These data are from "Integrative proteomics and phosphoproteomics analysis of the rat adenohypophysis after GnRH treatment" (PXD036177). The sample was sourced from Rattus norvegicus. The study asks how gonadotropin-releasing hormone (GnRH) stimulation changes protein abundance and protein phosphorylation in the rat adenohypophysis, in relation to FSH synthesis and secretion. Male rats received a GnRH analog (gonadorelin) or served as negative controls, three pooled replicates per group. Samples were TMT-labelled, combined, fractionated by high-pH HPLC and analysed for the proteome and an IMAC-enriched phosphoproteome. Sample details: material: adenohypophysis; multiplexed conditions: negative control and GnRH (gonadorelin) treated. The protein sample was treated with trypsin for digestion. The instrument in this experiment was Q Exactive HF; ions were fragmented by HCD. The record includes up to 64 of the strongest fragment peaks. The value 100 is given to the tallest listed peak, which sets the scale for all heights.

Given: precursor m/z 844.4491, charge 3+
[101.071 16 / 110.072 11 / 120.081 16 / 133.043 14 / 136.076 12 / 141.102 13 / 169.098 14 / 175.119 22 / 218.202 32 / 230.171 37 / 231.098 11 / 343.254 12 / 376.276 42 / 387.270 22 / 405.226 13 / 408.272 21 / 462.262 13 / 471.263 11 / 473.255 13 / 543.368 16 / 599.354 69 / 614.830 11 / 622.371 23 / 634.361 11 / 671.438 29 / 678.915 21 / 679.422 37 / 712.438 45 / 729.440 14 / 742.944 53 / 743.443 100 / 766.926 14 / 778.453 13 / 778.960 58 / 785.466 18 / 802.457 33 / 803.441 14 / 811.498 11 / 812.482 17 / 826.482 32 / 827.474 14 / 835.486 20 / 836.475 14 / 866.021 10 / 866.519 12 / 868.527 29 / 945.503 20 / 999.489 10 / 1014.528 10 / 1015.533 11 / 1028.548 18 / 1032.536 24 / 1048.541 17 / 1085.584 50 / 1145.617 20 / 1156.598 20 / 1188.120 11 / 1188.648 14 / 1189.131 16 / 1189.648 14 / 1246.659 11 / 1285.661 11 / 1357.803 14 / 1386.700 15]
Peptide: [TMT6plex]-LSLQNC[Carbamidomethyl]SLTEAGC[Carbamidomethyl]GVLPDVLR
Confidence in the match: 0.99
Other candidates: none
Elemental formula: C104[13C]4H184N29[15N]O35S2 | Mass error: +6.6 ppm | Intensity explained: 40% | Backbone bonds with an ion: 17 of 20 | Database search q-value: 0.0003 | Observed mass: 2530.325 Da
Assignments: 175.12 y1+ | 387.27 y3+ | 599.35 y5+ | 712.44 y6+ | 811.50 y7+ | 868.53 y8+ | 1028.55 y9+ | 1085.58 y10+ | 1156.60 y11+ | 1285.66 y12+ | 1386.70 y13+ | 343.25 b1+ | 543.37 b3+ | 671.44 b4+ | 785.47 b5+ | 945.50 b6+ | 1032.54 b7+ | 1145.62 b8+ | 1246.66 b9+ | 1014.53 b7-H2O+ | 101.07 Q immonium | 133.04 C(cam) immonium | 230.17 cleaved tag | 1015.53 b7-H2O+ isotope